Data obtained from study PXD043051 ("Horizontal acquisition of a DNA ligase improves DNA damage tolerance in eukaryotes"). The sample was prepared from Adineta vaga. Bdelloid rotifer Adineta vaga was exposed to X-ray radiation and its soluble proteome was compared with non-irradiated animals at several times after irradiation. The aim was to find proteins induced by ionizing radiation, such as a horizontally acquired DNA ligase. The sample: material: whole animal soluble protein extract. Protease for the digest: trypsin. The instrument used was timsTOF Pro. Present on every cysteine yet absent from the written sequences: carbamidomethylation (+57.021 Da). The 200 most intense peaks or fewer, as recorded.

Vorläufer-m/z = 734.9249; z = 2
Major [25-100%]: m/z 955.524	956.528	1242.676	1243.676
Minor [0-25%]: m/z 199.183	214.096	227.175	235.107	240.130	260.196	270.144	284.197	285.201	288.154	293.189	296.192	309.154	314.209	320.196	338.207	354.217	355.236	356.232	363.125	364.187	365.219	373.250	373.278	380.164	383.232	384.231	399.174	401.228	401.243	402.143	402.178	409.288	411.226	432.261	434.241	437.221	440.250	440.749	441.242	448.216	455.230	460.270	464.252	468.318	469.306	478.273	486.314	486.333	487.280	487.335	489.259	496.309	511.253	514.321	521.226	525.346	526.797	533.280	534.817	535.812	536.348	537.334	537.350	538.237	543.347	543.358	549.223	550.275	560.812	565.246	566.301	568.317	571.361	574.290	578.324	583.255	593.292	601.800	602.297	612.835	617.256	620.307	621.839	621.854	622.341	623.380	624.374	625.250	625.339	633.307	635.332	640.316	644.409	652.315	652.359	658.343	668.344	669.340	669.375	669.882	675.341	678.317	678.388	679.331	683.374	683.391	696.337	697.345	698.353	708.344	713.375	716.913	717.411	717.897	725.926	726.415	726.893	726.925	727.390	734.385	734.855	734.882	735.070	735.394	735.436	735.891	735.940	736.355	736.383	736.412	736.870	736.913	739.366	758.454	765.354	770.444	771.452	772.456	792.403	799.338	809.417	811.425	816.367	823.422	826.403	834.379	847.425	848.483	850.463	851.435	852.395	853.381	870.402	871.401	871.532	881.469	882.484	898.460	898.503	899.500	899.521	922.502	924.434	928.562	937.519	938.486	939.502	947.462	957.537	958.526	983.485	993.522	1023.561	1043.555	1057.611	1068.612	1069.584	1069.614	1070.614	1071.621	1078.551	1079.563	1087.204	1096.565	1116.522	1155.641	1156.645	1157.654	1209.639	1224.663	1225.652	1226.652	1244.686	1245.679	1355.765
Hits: {"ILSSIGQFSYILK": "near certain"}
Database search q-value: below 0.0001; Order not fixed by the main ion series: L12-K13
What each peak is: [(199.183, "a2"), (227.175, "b2"), (235.107, "int FS"), (260.196, "y2"), (270.144, "int LSS-H2O"), (288.154, "int LSS"), (296.192, "b3-H2O"), (314.209, "b3"), (364.187, "int SYI"), (373.278, "y3"), (383.232, "b4-H2O"), (401.243, "b4"), (440.749, "y7-H2O++"), (441.242, "y7-NH3++"), (478.273, "y8++"), (496.309, "b5-H2O"), (511.253, "int FSYI"), (514.321, "b5"), (534.817, "y9++"), (536.348, "y4"), (537.350, "y4 M+1"), (578.324, "y10++"), (612.835, "y11-H2O++"), (621.839, "y11++"), (622.341, "y11++ M+1"), (623.380, "y5"), (669.375, "y12-H2O++"), (669.882, "y12-NH3++"), (678.388, "y12++"), (725.926, "precursor-H2O++"), (726.415, "precursor-NH3++"), (770.444, "y6"), (771.452, "y6 M+1"), (772.456, "y6 M+2"), (881.469, "y7-NH3"), (898.503, "y7"), (899.500, "y7 M+1"), (937.519, "y8-H2O"), (938.486, "y8-NH3"), (955.524, "y8"), (956.528, "y8 M+1"), (957.537, "y8 M+2"), (1068.612, "y9"), (1069.614, "y9 M+1"), (1070.614, "y9 M+2"), (1071.621, "y9 M+3"), (1078.551, "b10-H2O"), (1079.563, "b10-H2O M+1"), (1096.565, "b10"), (1155.641, "y10"), (1156.645, "y10 M+1"), (1157.654, "y10 M+2"), (1209.639, "b11"), (1224.663, "y11-H2O"), (1225.652, "y11-NH3"), (1226.652, "y11-NH3 M+1"), (1242.676, "y11"), (1243.676, "y11 M+1"), (1244.686, "y11 M+2"), (1245.679, "y11 M+3"), (1355.765, "y12")]